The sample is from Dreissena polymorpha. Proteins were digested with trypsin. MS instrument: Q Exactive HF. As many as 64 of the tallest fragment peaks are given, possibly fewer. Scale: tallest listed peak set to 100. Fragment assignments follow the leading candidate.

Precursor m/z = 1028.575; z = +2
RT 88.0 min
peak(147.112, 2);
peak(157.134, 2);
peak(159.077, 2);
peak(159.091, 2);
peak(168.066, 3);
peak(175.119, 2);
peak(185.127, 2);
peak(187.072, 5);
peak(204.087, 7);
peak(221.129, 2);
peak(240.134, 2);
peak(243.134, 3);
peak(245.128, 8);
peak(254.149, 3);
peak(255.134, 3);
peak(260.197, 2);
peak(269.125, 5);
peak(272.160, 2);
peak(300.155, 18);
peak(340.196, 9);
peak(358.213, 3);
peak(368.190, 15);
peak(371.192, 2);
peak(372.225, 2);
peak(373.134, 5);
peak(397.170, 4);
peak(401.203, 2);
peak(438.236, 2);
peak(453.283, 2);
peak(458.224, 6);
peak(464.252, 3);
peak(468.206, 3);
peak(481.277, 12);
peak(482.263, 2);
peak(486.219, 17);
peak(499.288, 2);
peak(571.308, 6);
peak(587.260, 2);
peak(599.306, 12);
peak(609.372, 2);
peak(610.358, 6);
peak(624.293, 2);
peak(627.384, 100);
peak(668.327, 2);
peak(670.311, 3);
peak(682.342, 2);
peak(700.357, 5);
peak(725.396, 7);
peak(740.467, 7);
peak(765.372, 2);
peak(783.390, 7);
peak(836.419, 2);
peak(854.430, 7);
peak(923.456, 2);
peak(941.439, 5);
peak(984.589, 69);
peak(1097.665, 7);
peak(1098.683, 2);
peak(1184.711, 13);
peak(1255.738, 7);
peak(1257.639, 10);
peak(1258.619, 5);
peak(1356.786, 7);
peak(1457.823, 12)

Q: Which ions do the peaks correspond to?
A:
147.112 → y1+
157.134 → int(AI-CO)
159.077 → a2+
185.127 → int(AI)
187.072 → b2+
243.134 → int(IE)
245.128 → int(PF)
260.197 → y2+
269.125 → int(PGN)
272.160 → a3+
300.155 → b3+
358.213 → int(IPF)
368.190 → int(PGNV)
371.192 → int(AIEG)
401.203 → int(EGIT)
458.224 → a5+
468.206 → b5-H2O+
481.277 → int(PGNVL)
486.219 → b5+
571.308 → a6+
599.306 → b6+
610.358 → y6-NH3+
627.384 → y6+
682.342 → b7-H2O+
700.357 → b7+
740.467 → y7+
783.390 → b8-H2O+
854.430 → b9-H2O+
984.589 → y9+
1097.665 → y10+
1184.711 → y11+
1255.738 → y12+
1356.786 → y13+
1457.823 → y14+

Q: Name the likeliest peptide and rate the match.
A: DAIEGITTASIPFIPGNVLK (99%)

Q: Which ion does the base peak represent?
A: Assignment for m/z 627.384: y6+, i.e. the last 6 residues (PGNVLK), charge 1+.

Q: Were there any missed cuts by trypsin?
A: No, none.